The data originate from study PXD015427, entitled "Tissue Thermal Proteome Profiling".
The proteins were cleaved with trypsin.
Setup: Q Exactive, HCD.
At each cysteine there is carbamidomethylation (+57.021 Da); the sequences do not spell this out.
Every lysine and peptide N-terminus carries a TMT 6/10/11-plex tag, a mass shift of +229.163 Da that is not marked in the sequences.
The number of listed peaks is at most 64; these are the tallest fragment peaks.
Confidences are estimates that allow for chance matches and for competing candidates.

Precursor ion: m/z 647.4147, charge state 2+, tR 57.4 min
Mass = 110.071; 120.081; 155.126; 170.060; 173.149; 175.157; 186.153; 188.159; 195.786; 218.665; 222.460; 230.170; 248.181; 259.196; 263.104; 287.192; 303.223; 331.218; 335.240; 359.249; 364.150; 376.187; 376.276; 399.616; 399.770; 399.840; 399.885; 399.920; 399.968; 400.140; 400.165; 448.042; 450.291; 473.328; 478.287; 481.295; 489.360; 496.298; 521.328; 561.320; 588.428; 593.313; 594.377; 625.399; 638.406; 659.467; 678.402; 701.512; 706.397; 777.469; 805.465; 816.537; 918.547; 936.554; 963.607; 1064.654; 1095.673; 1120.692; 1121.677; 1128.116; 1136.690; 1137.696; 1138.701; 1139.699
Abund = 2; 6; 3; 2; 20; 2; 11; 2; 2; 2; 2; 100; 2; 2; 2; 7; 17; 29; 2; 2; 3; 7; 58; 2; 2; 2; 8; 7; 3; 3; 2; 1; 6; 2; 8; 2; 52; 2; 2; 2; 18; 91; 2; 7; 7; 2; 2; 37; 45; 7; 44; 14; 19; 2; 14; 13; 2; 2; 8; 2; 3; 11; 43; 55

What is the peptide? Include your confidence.
TFDLVLK (very high)

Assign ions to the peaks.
[(120.081, "F immonium"), (230.170, "whole tag"), (263.104, "FD internal"), (303.223, "a1"), (331.218, "b1"), (359.249, "y1-NH3"), (376.187, "FDL internal"), (376.276, "y1"), (399.770, "y5-H2O(2+)"), (450.291, "a2"), (478.287, "b2"), (489.360, "y2"), (588.428, "y3"), (593.313, "b3"), (638.406, "parent-H2O(2+)"), (678.402, "a4"), (701.512, "y4"), (706.397, "b4"), (777.469, "a5"), (805.465, "b5"), (816.537, "y5"), (918.547, "b6"), (963.607, "y6")]

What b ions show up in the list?
b1, b2, b3, b4, b5 and b6.

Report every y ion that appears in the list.
y1, y2, y3, y4, y5 and y6.

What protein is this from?
DENN domain containing 1B (Dennd1b, A0A8I6G9D3), residues 61 to 67.

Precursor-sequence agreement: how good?
That is an error of +3.0 ppm, since the calculated m/z is 647.4128.